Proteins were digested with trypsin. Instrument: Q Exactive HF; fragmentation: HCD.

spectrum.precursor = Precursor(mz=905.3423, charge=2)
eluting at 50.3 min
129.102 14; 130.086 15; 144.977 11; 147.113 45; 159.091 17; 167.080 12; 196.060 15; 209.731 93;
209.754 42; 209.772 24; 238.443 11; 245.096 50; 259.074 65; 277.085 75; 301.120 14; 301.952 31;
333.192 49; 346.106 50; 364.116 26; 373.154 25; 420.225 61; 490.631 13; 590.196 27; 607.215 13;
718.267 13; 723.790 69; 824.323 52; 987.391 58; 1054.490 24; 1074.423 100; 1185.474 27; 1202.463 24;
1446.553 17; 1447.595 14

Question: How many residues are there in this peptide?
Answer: 14 residues long.

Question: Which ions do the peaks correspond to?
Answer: y1 +K = 147.11, y2 +W = 333.19, y3 +S = 420.23, y6 +C[Carbamidomethyl]DE = 824.32, y7 +Y = 987.39, y8 +S = 1074.42, y9 +Q = 1202.46, y11 +PM[Oxidation] = 1446.55, y11²⁺ = 723.79, b2 +EM[Oxidation] = 277.09, b3 +S = 364.12, y1-H2O = 129.10, y1-NH3 = 130.09, y9-NH3 = 1185.47, b2-H2O = 259.07, b3-H2O = 346.11, b5-H2O = 590.20, b6-H2O = 718.27, internal PM[Oxidation] = 245.10, internal PM[Oxidation]Q = 373.15, Imm-W = 159.09

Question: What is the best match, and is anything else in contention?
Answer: EM[Oxidation]SPM[Oxidation]QSYC[Carbamidomethyl]DESWK (confidence 0.99)

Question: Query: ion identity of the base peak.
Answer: That peak, m/z 1074.423, is y8: the last 8 residues (SYCDESWK), charge 1+.